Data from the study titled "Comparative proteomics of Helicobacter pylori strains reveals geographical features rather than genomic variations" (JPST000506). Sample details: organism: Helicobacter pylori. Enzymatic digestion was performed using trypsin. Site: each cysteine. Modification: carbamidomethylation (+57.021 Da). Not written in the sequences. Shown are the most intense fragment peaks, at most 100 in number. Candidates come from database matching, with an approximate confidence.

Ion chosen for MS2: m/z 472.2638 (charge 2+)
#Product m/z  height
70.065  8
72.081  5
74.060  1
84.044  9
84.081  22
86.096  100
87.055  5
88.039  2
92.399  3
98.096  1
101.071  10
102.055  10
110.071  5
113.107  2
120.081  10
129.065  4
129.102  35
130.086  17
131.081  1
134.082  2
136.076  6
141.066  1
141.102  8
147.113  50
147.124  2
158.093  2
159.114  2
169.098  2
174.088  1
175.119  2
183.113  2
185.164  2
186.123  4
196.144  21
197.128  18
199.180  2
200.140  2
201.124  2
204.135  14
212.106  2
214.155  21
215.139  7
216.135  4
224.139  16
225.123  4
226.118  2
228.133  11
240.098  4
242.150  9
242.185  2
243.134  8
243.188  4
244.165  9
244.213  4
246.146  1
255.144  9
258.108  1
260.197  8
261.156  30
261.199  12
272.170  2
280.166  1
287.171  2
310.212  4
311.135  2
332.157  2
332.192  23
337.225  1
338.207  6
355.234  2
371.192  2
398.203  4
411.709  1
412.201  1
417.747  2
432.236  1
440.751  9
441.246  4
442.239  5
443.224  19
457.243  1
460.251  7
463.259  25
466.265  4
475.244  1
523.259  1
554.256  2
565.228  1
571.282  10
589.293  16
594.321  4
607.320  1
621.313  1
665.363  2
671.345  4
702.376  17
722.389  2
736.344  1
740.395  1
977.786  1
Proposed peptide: no reliable match
Observed mass: 942.513 Da